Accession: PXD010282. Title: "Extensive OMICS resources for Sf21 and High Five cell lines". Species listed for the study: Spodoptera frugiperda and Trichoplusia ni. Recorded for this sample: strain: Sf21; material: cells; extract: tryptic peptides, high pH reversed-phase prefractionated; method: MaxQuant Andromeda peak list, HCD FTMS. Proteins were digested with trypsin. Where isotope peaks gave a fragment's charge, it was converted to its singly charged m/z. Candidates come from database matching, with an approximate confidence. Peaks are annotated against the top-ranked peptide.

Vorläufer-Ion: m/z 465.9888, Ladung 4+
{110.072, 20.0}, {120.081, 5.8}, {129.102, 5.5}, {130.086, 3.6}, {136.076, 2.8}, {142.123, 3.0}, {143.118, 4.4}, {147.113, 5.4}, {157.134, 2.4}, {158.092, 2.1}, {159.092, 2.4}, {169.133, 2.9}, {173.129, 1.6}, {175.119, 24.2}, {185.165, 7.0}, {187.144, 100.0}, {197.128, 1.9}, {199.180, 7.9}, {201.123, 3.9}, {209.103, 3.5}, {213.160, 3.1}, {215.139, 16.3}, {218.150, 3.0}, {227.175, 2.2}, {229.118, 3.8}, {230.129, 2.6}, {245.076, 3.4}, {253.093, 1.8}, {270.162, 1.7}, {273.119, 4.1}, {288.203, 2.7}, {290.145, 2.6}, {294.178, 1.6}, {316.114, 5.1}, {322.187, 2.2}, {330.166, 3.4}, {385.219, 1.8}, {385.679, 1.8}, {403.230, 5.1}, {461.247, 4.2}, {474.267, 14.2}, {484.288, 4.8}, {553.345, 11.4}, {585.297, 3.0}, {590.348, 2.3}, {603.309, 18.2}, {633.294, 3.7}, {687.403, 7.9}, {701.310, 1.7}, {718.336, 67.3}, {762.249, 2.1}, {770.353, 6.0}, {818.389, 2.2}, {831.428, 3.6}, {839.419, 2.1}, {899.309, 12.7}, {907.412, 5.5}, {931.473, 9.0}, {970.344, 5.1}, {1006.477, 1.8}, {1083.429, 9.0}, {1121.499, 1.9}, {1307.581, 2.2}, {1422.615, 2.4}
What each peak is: y1 at 175.119, y4 at 461.247, y6 at 633.294, y7 at 770.353, y7²⁺ at 385.679, y8 at 907.412, y9 at 1006.477, y10 at 1121.499, y11 at 1307.581, y12 at 1422.615, b2 at 213.160, y1-NH3 at 158.092, a2 at 185.165, imm(H) at 110.072, imm(W) at 159.092
ID: VLILDWDVHHGN(deam)GTQR (probable)
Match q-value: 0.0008